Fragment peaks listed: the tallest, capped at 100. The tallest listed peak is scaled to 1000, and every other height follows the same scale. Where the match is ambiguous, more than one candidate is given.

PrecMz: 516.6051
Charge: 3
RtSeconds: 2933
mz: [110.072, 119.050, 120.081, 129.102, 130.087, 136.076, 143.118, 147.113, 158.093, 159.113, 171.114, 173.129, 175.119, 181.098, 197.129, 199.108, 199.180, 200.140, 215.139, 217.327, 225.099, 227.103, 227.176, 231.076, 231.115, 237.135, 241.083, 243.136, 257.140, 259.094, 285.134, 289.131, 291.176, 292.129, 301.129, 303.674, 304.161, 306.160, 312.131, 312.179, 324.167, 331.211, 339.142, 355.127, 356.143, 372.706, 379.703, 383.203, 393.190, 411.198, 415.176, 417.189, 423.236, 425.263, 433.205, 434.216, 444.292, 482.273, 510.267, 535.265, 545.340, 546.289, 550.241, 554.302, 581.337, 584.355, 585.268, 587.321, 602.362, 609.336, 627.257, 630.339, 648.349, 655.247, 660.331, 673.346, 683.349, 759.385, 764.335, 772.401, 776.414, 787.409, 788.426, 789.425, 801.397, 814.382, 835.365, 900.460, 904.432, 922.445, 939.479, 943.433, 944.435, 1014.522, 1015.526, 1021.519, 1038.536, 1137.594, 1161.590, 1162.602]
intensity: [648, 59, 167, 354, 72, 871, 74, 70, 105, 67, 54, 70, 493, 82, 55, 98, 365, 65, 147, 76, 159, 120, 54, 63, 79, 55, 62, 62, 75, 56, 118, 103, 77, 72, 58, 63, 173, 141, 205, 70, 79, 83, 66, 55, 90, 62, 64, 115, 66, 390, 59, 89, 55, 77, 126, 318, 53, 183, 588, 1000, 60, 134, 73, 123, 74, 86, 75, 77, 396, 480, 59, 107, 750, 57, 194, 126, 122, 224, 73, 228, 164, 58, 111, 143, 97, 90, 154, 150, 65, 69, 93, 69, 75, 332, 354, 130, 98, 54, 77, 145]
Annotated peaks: [(175.119, "y1 +R"), (306.160, "y2 +M"), (434.216, "y3 +Q"), (535.265, "y4 +T"), (648.349, "y5 +L"), (776.414, "y6 +Q"), (939.479, "y7 +Y"), (1038.536, "y8 +V"), (1137.594, "y9 +V"), (411.198, "b4"), (510.267, "b5 +V"), (609.336, "b6 +V"), (772.401, "b7 +Y"), (900.460, "b8 +Q"), (158.093, "y1-NH3"), (289.131, "y2-NH3"), (417.189, "y3-NH3"), (630.339, "y5-H2O"), (759.385, "y6-NH3"), (379.703, "y6-H2O(2+)"), (922.445, "y7-NH3"), (1021.519, "y8-NH3"), (393.190, "b4-H2O"), (159.113, "a2"), (383.203, "a4"), (482.273, "a5"), (581.337, "a6"), (197.129, "int(LT-H2O)"), (215.139, "int(LT)"), (237.135, "int(HV)"), (292.129, "int(YQ)"), (312.131, "int(SSH)"), (324.167, "int(SHV)"), (423.236, "int(SHVV)"), (110.072, "imm(H)"), (136.076, "imm(Y)")]
Peptide call: VSSHVVYQLTQMR (prob. 0.99)
Mods: none | Elemental formula: C67H110N20O20S | Theoretical neutral mass: 1546.7926 Da | Precursor error: +0.6 ppm | Explained intensity: 55% | Backbone bonds with an ion: 9 of 12 | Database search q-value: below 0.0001
Probable co-eluting peptide: SHNPNVDAIGTIVGR (3+, m/z 517.27): b2 225.099, y3 331.211, b3 339.142, y4 444.292, y5 545.340, b5 550.241, y6 602.362, b7 764.335, b8 835.365

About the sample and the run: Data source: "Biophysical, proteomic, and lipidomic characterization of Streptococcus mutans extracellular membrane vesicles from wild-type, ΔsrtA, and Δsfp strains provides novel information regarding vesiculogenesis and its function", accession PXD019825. The sample was taken from Streptococcus mutans serotype C. The sample: material: cytoplasmic membrane; medium: Terleckyj defined medium; genotype: wild type. enzyme=trypsin. The instrument used was Q Exactive HF.